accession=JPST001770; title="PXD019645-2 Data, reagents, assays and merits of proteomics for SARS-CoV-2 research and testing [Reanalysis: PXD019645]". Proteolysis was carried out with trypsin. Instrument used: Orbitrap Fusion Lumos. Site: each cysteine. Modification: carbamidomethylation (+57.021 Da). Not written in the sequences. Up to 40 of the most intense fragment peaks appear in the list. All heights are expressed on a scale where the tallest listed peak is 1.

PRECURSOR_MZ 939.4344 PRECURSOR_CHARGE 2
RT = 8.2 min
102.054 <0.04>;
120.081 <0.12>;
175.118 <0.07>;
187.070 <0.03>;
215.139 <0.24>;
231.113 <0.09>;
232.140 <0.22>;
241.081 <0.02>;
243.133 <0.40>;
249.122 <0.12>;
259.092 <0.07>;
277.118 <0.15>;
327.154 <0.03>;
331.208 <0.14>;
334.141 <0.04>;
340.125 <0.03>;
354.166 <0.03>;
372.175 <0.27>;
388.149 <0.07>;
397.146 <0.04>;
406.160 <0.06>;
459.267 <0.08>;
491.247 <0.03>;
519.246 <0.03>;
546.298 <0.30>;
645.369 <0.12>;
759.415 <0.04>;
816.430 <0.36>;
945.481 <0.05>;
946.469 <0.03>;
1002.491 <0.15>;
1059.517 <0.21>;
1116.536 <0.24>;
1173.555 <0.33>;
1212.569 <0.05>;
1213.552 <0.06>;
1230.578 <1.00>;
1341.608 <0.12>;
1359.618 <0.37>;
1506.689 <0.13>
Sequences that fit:
#1 LEEFEGGGGGEGNVSQVGR [very strong, 99%]
Modified residues: none
Elemental formula: C77H120N24O31
Share of listed intensity explained: 96%
Backbone bonds with an ion: 17 of 18
Measured neutral mass: 1876.854 Da
Matched peaks: 175.118 y(1) +R, 232.140 y(2) +G, 331.208 y(3) +V, 459.267 y(4) +Q, 546.298 y(5) +S, 645.369 y(6) +V, 759.415 y(7) +N, 816.430 y(8) +G, 945.481 y(9) +E, 1002.491 y(10) +G, 1059.517 y(11) +G, 1116.536 y(12) +G, 1173.555 y(13) +G, 1230.578 y(14) +G, 1359.618 y(15) +E, 1506.689 y(16) +F, 243.133 b(2) +LE, 372.175 b(3) +E, 519.246 b(4) +F, 1212.569 y(14)-H2O, 1213.552 y(14)-NH3, 1341.608 y(15)-H2O, 354.166 b(3)-H2O, 215.139 a(2), 491.247 a(4), 187.070 int(EG), 241.081 int(EE-H2O), 249.122 int(EF-CO), 259.092 int(EE), 277.118 int(EF), 334.141 int(FEG), 388.149 int(EEF-H2O), 406.160 int(EEF), 102.054 immonium E, 120.081 immonium F